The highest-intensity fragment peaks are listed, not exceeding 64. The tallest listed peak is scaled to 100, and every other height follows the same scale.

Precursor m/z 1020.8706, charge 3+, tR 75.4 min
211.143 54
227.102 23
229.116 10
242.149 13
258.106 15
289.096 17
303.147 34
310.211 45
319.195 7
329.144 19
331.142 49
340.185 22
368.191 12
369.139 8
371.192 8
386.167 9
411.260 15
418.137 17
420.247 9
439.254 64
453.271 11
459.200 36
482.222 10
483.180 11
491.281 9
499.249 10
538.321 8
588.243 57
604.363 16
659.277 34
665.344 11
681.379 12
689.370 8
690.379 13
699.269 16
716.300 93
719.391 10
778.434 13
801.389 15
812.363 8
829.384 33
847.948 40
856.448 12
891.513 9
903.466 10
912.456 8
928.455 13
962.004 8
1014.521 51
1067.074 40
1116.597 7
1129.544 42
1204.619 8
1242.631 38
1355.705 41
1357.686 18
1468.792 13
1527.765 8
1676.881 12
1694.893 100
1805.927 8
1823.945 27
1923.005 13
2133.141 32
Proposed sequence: [+57.0215]-IC[+57.0215]QEAGLVPIVEPEILIDGTHDLATTAK, 90%
Modifications: carbamidomethylation on the N-terminus and carbamidomethylation on C2 | Theoretical neutral mass: 3059.5849 Da | Precursor error: +1.7 ppm | Intensity explained: 90% | Backbone bonds with an ion: 21 of 27 | Measured neutral mass: 3059.590 Da | Order taken from the database: I1-C2, P9-I10, P13-E14, G19-T20, T26-K28
Ions assigned: 1694.893 -> y16, 716.300 -> b6, 439.254 -> PIVE internal, 588.243 -> b4, 211.143 -> PI internal, 1014.521 -> y10, 331.142 -> b2, 310.211 -> LVP internal, 1129.544 -> y11, 1355.705 -> y13, 847.948 -> y16^2, 1067.074 -> y20^2, 1242.631 -> y12, 459.200 -> b3, 303.147 -> a2, 659.277 -> b5, 829.384 -> b7, 2133.141 -> y20, 1823.945 -> y17, 227.102 -> EP internal, 340.185 -> PEI internal, 329.144 -> QEA internal, 418.137 -> C[+57.0215]QE internal, 289.096 -> C[+57.0215]Q internal, 604.363 -> y6, 699.269 -> b6-NH3, 801.389 -> a7, 258.106 -> QE internal, 242.149 -> AGL internal, 1468.792 -> y14, 928.455 -> b8, 1923.005 -> y18, 856.448 -> y8, 681.379 -> PEILID internal, 1676.881 -> y16-H2O, 665.344 -> PIVEPE internal, 453.271 -> PEIL internal, 903.466 -> y17-H2O^2, 499.249 -> y10-NH3^2, 719.391 -> y7, 229.116 -> VE internal, 386.167 -> QEAG internal, 420.247 -> y4, 491.281 -> y5, 962.004 -> y18^2, 912.456 -> y17^2, 1805.927 -> y17-H2O, 371.192 -> EAGL internal, 812.363 -> b7-NH3, 1116.597 -> y21^2, 319.195 -> y3

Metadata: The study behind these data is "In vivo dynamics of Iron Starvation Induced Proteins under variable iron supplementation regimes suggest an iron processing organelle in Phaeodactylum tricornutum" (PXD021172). The material is from Phaeodactylum tricornutum. The sample: material: cells. Enzyme used for proteolysis: trypsin. The mass spectrometer used for acquisition was Q Exactive Plus.